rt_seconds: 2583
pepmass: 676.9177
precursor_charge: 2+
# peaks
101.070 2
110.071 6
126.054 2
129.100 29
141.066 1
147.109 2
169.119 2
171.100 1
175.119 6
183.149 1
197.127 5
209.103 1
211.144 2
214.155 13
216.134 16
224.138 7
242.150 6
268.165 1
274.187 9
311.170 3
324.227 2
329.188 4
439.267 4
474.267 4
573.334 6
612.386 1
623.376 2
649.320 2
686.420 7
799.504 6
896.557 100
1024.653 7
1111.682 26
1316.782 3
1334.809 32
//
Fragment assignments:
- 101.07: a1
- 175.12: y1
- 183.15: internal-PL-CO
- 211.14: internal-PL
- 214.16: a2
- 216.13: internal-SK
- 224.14: b2-H2O
- 242.15: b2
- 274.19: y2
- 311.17: b3-H2O
- 324.23: internal-PLL
- 439.27: b4-H2O
- 474.27: y4
- 573.33: y5
- 623.38: internal-PLLVAE
- 686.42: y6
- 799.50: y7
- 896.56: y8
- 1024.65: y9
- 1111.68: y10
Leading candidate: QLSKPLLVAEVR
Confidence: firm, 99%
Mods: none; Molecular formula: C61H109N17O17; Precursor error: +1.6 ppm; Peptide ends: one end was not made by the enzyme; Residues whose order the peaks leave open: Q1-L2, A9-E10

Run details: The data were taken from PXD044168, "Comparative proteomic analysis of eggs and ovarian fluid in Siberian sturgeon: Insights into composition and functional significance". Sampled organism(s): Acipenser baerii. Protease used: trypsin. The spectra were recorded on Orbitrap Exploris 480.